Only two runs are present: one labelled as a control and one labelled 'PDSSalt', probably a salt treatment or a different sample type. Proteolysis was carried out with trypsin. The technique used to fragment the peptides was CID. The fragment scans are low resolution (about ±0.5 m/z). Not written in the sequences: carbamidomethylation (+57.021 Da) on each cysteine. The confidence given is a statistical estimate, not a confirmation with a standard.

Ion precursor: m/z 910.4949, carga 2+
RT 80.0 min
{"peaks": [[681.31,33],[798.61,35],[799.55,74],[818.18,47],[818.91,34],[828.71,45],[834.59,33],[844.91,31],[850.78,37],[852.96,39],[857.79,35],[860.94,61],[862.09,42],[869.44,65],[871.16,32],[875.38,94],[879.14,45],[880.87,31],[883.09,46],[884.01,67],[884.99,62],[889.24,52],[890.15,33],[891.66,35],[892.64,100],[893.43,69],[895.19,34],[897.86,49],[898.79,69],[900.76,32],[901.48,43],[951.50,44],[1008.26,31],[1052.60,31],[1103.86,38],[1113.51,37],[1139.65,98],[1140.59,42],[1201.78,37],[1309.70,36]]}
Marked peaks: 951.50 y8; 1052.60 y9; 1139.65 y10; 1309.70 y12; 681.31 b6; 869.44 b8; 901.48 prec-H2O++; 1140.59 y10 13C
Match: LAYYGISTNLVTYLTK
Confidence: 90%
Chemical formula: C86H134N18O25; Precursor error: -0.8 ppm; Share of listed intensity explained: 21%